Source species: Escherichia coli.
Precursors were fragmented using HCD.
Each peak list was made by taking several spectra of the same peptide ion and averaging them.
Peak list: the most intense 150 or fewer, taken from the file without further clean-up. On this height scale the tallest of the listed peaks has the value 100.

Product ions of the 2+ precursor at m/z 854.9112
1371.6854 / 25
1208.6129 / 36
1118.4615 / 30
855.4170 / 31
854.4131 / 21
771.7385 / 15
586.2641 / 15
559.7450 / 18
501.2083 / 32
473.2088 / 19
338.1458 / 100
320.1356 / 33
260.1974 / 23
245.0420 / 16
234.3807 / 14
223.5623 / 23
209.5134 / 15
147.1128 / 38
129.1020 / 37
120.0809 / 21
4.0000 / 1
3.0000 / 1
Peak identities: 147.1128 [y1 +K]; 260.1974 [y2 +I]; 1208.6129 [y10]; 1371.6854 [y11 +Y]; 338.1458 [b3 +AEH]; 501.2083 [b4 +Y]; 1118.4615 [b9]; 559.7450 [b9++]; 129.1020 [y1-H2O]; 320.1356 [b3-H2O]; 473.2088 [a4]; 120.0809 [imm(F)]
Match: AEHYHFDFALSMIK
Probability: 90%
Modified residues: none | Formula: C80H113N19O21S | Explained intensity: 73% | Bond coverage: 5 of 13 | Protein match: Pyrimidine monooxygenase RutA (rutA, P75898) | Order not shown by the fragments: A1-H3, H5-A9, L10-M12